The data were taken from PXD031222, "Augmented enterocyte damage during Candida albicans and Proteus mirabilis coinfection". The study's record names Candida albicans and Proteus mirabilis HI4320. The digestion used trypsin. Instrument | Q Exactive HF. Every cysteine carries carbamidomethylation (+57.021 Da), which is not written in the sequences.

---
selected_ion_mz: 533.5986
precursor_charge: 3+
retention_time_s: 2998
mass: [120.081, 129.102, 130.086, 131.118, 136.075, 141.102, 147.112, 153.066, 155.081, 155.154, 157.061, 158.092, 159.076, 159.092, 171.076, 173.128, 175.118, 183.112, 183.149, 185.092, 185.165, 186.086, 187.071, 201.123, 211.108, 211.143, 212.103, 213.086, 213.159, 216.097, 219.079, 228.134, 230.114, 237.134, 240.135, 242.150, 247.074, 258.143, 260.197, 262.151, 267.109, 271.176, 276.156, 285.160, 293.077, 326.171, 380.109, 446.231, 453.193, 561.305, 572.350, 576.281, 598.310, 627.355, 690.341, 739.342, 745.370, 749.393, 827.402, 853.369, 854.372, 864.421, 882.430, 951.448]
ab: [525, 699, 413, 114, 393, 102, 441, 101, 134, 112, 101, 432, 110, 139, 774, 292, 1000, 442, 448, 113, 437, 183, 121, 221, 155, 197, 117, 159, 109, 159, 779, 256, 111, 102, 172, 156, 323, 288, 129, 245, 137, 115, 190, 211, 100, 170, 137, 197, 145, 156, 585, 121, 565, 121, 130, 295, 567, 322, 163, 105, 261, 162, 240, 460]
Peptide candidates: {"LNTQDTVHEWVEK": 0.90}
PTMs: none
Molecular formula: C70H107N19O24
Calculated monoisotopic mass: 1597.7736 Da
Precursor mass error: +0.2 ppm
Cleavages seen: 6 of 12
Precursor neutral mass: 1597.774 Da
Ions assigned: 129.102: y1-H2O | 130.086: y1-NH3 | 147.112: y1 | 159.092: imm. W | 211.108: b2-NH3 | 228.134: b2 | 258.143: y2-H2O | 276.156: y2 | 561.305: y4 | 690.341: y5 | 827.402: y6